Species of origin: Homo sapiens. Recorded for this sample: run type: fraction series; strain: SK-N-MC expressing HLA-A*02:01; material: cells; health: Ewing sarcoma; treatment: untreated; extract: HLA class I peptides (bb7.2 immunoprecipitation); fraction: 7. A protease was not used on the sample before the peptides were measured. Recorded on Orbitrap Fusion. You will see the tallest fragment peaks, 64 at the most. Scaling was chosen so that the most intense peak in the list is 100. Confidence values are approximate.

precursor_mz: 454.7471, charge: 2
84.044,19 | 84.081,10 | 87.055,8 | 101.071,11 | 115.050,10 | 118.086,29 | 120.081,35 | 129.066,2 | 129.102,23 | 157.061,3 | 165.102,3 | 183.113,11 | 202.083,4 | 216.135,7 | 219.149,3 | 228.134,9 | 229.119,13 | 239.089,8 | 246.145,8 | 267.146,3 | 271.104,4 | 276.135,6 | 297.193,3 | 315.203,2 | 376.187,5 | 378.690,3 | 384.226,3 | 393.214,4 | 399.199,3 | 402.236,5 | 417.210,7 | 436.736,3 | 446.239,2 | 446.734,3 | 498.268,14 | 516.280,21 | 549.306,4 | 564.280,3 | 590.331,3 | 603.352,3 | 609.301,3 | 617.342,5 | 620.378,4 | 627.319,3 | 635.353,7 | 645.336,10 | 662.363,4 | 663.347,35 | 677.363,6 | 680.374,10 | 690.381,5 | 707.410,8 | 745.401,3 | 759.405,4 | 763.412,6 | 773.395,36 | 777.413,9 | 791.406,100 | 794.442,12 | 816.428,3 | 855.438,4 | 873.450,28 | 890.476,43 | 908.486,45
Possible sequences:
* GGSSKVFQV - 99%
Precursor error: +3.6 ppm
Cleavages seen: 7 of 8
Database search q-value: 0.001
Organism: Homo sapiens
Labelled peaks:
b8	791.406
precursor	908.486
b8-H2O	773.395
b7	663.347
imm(F)	120.081
y1	118.086
b6	516.280
imm(Q-NH3)	84.044
b6-H2O	498.268
y2-NH3	229.119
y7	794.442
imm(Q)	101.071
imm(K-NH3)	84.081
b2	115.050
b7-H2O	645.336
y2-H2O	228.134
y7-NH3	777.413
y6	707.410
a2	87.055
y2	246.145
a7	635.353
b5	417.210
int SK	216.135
int FQ	276.135
a8	763.412
y6-NH3	690.381
y3-NH3	376.187
int SSKV	402.236
y5	620.378
y3	393.214
b3	202.083
b4-H2O	271.104
int SKV-H2O	297.193
b5-H2O	399.199
y5-NH3	603.352
int SKV	315.203